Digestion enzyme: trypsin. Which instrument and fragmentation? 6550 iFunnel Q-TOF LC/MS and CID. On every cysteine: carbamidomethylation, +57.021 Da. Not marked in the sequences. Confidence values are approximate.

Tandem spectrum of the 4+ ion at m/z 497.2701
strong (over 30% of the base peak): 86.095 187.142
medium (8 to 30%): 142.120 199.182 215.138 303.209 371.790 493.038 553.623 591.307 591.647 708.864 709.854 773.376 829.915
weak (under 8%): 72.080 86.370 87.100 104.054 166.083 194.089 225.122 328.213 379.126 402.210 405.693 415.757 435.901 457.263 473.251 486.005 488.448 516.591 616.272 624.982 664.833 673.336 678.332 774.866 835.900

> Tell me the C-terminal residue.
R (arginine).

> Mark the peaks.
86.095: imm(L/I), 187.142: a(2), 215.138: b(2), 553.623: y(14)+++, 591.647: y(15)+++ iso1, 773.376: y(13)++, 829.915: y(14)++, 591.307: y(15)+++, 708.864: y(12)++, 303.209: y(2), 624.982: y(16)+++, 104.054: imm(M), 664.833: y(11)-NH3++, 405.693: y(6)++, 678.332: y(5)-H2O, 673.336: y(11)++, 457.263: internal-TLLE

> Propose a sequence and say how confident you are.
ITLLEAGDHILNMFDKR
Certainty: confident, 99%

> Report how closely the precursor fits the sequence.
Referenced to the computed m/z of 497.2674, the error is +5.5 ppm.

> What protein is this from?
NADH:ubiquinone reductase (non-electrogenic) (L484_002774, W9QEJ3, Morus notabilis), residues 344 to 360 (not unique: other genes encoding it, 1).

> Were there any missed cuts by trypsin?
1 left uncut: after K16.